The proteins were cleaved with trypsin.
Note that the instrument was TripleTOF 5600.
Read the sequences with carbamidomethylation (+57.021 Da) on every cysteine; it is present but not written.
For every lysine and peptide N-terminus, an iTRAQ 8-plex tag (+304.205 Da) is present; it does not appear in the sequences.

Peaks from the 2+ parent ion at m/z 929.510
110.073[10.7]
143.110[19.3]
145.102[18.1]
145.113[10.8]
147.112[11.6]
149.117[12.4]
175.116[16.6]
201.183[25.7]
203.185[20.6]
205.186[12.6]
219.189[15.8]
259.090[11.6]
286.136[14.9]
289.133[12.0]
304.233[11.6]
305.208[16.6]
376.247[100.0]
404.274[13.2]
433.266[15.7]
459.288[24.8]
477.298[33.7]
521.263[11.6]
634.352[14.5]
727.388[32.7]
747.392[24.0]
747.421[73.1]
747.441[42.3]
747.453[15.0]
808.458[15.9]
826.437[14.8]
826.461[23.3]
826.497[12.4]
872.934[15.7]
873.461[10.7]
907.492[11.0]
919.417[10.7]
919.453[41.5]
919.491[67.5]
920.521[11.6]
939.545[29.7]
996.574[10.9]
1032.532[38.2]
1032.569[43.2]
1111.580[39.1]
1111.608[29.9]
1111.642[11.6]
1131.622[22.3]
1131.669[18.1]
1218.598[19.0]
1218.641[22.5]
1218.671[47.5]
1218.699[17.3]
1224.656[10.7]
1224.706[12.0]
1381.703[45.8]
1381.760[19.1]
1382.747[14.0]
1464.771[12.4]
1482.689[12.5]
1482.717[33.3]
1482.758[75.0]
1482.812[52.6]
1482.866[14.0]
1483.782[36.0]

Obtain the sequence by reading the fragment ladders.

The precursor is at m/z 929.510, its charge is 2+, and its neutral mass is 1857.005 Da.

The y ions, taken from the C-terminus, build up from water plus a proton (19.018):
y1 175.116: +156.098 = R
y 747.421: +572.305 = a gap, not read here
y 919.453: +172.032 = a gap that fits D + G (order open)
y 1032.532: +113.079 = L/I
y 1218.641: +186.109 = a gap that fits S + V (order open)
y 1381.703: +163.062 = Y
y 1482.758: +101.055 = T
Delta mass, final y ion to intact peptide (MH+): 375.25 = A with the terminal +304.21

b ladder, read from the N-terminal end, beginning with a proton (1.007):
b1 376.247: +375.240 = A with the terminal +304.21
b2 477.298: +101.051 = T
b4 727.388: +250.090 = a gap that fits S + Y (order open)
b5 826.461: +99.073 = V
b6 939.545: +113.084 = L/I
b7 996.574: +57.029 = G

The complement of y 1218.641 lies 87.01 from b 727.388: S
The complement of y 747.421 lies 115.02 from b 996.574: D

What the steps support is ATYSVLGD[572.305 Da]R; they leave the rest open. Leu and Ile weigh the same, so both are written L.

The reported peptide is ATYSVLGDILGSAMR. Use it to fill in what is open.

572.305: ILGSAM, 572.299 by calculation
Whole peptide: calculated 1856.997 Da, measured 1857.005.

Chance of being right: 99%
Explained peaks: b(1)+ at 376.247, y(14)+ at 1482.758, y(7)+ at 747.421, y(13)+ at 1381.703, y(9)+ at 919.453, b(8)+ at 1111.580, y(10)+ at 1032.532, b(2)+ at 477.298, b(4)+ at 727.388, b(6)+ at 939.545, b(2)-H2O+ at 459.288, b(5)+ at 826.461, y(12)+ at 1218.641, y(11)+ at 1131.622, y(1)+ at 175.116, cleaved tag at 305.208, b(5)-H2O+ at 808.458, internal LGD at 286.136, y(14)-H2O+ at 1464.771, y(2)-NH3+ at 289.133, b(7)+ at 996.574, b(9)+ at 1224.656